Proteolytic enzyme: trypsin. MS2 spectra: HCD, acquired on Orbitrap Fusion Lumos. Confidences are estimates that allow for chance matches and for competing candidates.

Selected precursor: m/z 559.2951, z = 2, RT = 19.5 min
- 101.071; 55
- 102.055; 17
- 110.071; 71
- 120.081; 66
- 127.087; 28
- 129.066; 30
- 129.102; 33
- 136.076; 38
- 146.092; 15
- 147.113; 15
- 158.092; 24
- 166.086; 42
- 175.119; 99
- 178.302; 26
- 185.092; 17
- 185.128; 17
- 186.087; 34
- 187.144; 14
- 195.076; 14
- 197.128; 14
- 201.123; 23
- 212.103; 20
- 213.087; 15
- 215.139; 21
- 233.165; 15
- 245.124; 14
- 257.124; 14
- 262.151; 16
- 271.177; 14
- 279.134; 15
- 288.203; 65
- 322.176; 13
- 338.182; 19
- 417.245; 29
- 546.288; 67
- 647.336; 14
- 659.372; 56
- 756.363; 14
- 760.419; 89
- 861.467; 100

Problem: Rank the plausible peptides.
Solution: AGQTTIEELR
How sure: secure, 99%

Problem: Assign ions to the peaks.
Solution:
* 101.071 = a2
* 102.055 = Imm-E
* 129.066 = b2
* 158.092 = y1-NH3
* 175.119 = y1
* 186.087 = int. GQ
* 187.144 = int. TI-CO
* 197.128 = int. TI-H2O
* 215.139 = int. TI
* 257.124 = b3
* 271.177 = y2-NH3
* 288.203 = y2
* 417.245 = y3
* 546.288 = y4
* 659.372 = y5
* 760.419 = y6
* 861.467 = y7

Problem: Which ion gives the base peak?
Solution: The ion y7 accounts for m/z 861.467: the last 7 residues (TTIEELR), charge 1+.

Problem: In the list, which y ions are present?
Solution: y1, y2, y3, y4, y5, y6 and y7.

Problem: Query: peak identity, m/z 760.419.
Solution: The ion y6 accounts for m/z 760.419: the last 6 residues (TIEELR), charge 1+.

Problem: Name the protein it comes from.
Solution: GCS light chain (O3P69_001503, A0AAW0UXV0), residues 32 to 41.